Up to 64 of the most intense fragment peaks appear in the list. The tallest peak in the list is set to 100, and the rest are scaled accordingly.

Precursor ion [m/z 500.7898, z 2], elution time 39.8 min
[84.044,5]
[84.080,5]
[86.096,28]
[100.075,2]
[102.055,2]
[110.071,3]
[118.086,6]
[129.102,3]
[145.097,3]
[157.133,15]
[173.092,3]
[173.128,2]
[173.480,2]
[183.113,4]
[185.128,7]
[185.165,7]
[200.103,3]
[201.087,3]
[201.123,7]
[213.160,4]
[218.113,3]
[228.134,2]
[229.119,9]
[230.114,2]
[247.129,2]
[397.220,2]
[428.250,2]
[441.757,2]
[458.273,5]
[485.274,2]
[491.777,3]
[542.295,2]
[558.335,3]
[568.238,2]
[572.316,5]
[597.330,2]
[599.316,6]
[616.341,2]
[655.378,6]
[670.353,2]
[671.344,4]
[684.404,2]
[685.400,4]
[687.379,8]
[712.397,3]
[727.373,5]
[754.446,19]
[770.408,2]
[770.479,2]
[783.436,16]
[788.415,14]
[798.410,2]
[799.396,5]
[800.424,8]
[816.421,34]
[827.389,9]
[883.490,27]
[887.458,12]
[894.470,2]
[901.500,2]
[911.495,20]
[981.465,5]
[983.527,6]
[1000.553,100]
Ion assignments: 118.09 is y1, 247.13 is y2, 788.42 is y7, 901.50 is y8, 213.16 is b2, 655.38 is b6, 754.45 is b7, 883.49 is b8, 100.08 is y1-H2O, 229.12 is y2-H2O, 770.41 is y7-H2O, 185.17 is a2, 491.78 is precursor-H2O(2+), 428.25 is internal-KEAV, 485.27 is internal-LNKE, 84.04 is immonium E-H2O, 84.08 is immonium K-NH3, 86.10 is immonium L/I, 102.06 is immonium E
Potential peptides: {"VLNKEAVEV": "98%"}
Chemical formula: C44H77N11O15; Calculated monoisotopic mass: 999.5601 Da; Mass error: +5.0 ppm; Matched intensity: 30%; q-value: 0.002
Likely co-fragmented peptide: ALEERLAQA, charge 2, m/z 500.78; its peaks: 185.13 is b2, 218.11 is y2, 558.34 is y5, 599.32 is b5, 687.38 is y6, 712.40 is b6, 783.44 is b7, 816.42 is y7, 911.50 is b8

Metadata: The sample was obtained from Homo sapiens. The samples were not digested with a protease. Measured on Orbitrap Fusion.